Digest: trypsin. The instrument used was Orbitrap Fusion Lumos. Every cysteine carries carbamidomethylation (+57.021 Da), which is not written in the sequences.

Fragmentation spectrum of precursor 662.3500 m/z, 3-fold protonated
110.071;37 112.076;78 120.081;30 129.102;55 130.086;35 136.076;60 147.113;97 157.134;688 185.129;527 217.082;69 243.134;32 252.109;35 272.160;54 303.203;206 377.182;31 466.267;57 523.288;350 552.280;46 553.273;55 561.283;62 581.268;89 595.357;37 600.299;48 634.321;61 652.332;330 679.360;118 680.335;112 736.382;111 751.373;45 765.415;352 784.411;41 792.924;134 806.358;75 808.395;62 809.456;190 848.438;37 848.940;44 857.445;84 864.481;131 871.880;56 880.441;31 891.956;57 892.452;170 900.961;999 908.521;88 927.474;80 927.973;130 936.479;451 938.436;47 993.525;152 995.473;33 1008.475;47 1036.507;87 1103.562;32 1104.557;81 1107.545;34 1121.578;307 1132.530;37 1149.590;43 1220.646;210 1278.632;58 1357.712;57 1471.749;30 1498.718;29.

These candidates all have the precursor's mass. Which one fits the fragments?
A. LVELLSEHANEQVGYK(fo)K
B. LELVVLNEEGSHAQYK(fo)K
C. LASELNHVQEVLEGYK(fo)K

Choice C, LASELNHVQEVLEGYK(fo)K.

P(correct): 90%
Assignments:
m/z 110.071: imm(H)
m/z 129.102: y1-H2O
m/z 130.086: y1-NH3
m/z 136.076: imm(Y)
m/z 147.113: y1
m/z 157.134: a2
m/z 185.129: b2
m/z 217.082: internal SE
m/z 243.134: internal EL
m/z 252.109: internal NH
m/z 272.160: b3
m/z 303.203: y2
m/z 377.182: internal GYK(fo)
m/z 466.267: y3
m/z 523.288: y4
m/z 552.280: b10-H2O++
m/z 561.283: b10++
m/z 634.321: y5-H2O
m/z 652.332: y5
m/z 679.360: y11++
m/z 736.382: y12++
m/z 765.415: y6
m/z 784.411: y13-NH3++
m/z 792.924: y13++
m/z 848.438: y14-H2O++
m/z 848.940: y14-H2O++ isotope
m/z 857.445: y14++
m/z 864.481: y7
m/z 891.956: y15-H2O++
m/z 892.452: y15-NH3++
m/z 900.961: y15++
m/z 927.474: y16-H2O++
m/z 927.973: y16-NH3++
m/z 936.479: y16++
m/z 993.525: y8
m/z 1104.557: y9-NH3
m/z 1357.712: y11
m/z 1471.749: y12